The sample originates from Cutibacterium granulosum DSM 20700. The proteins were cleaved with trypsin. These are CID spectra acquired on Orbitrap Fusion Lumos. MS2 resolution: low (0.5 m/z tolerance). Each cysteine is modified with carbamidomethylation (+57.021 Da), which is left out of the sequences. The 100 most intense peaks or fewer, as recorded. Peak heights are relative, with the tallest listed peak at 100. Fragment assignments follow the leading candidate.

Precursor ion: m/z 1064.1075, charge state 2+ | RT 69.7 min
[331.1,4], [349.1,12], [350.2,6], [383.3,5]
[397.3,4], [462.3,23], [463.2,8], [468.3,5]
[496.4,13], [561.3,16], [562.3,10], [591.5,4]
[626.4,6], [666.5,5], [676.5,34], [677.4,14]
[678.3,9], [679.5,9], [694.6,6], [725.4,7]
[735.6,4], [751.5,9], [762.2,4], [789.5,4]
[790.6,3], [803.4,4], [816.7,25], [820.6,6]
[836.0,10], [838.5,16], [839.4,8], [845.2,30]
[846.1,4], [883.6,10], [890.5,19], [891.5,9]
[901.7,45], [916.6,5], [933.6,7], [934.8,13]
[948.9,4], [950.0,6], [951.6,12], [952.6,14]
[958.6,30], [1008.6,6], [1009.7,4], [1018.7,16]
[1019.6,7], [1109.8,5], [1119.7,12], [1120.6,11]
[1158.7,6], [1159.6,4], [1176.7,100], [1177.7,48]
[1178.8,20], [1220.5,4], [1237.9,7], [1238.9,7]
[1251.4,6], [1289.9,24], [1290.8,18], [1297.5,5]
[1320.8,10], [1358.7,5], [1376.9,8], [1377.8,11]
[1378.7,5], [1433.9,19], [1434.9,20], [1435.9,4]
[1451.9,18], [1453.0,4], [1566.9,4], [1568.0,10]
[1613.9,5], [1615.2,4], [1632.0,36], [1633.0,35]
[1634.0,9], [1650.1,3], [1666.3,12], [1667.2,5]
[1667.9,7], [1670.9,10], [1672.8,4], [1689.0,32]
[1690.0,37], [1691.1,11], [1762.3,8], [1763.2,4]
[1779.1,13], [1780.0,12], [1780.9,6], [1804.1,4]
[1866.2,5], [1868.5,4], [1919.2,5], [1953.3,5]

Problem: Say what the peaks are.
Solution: 349.1 = y3 +SSR | 462.3 = y4 +I | 561.3 = y5 +V | 676.5 = y6 +D | 789.5 = y7 +L | 890.5 = y8 +T | 1018.7 = y9 +Q | 1119.7 = y10 +T | 1176.7 = y11 +G | 1289.9 = y12 +I | 1376.9 = y13 +S | 1433.9 = y14 +G | 1632.0 = y16 +PT | 816.7 = y16(2+) | 1689.0 = y17 +G | 845.2 = y17(2+) | 901.7 = y18(2+) +L | 496.4 = b5 | 694.6 = b7 +PT | 751.5 = b8 +G | 838.5 = b9 +S | 951.6 = b10 +I | 1008.6 = b11 +G | 1109.8 = b12 +T | 1237.9 = b13 +Q | 1451.9 = b15 +TL | 1566.9 = b16 +D | 1666.3 = b17 +V | 1779.1 = b18 +I | 1866.2 = b19 +S | 1953.3 = b20 +S | 331.1 = y3-H2O | 1158.7 = y11-H2O | 1358.7 = y13-H2O | 1613.9 = y16-H2O | 1670.9 = y17-H2O | 836.0 = y17-H2O(2+) | 820.6 = b9-H2O | 933.6 = b10-H2O | 1320.8 = b14-H2O | 1434.9 = b15-NH3 | 468.3 = a5 | 666.5 = a7 | 463.2 = y4+i | 677.4 = y6+i | 839.4 = b9+i | 891.5 = y8+i | 1009.7 = b11+i | 1019.6 = y9+i | 1177.7 = y11+i | 1290.8 = y12+i | 1435.9 = b15-NH3+i | 1453.0 = b15+i | 1633.0 = y16+i | 1667.2 = b17+i | 1690.0 = y17+i | 1780.0 = b18+i

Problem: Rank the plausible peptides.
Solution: VIILGPTGSIGTQTLDVISSR (confident)

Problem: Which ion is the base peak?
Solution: That's y11 at m/z 1176.7, in other words the last 11 residues (GTQTLDVISSR), charge 1+.

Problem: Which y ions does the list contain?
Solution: y3, y4, y5, y6, y7, y8, y9, y10, y11, y12, y13, y14, y16, y17 and y18.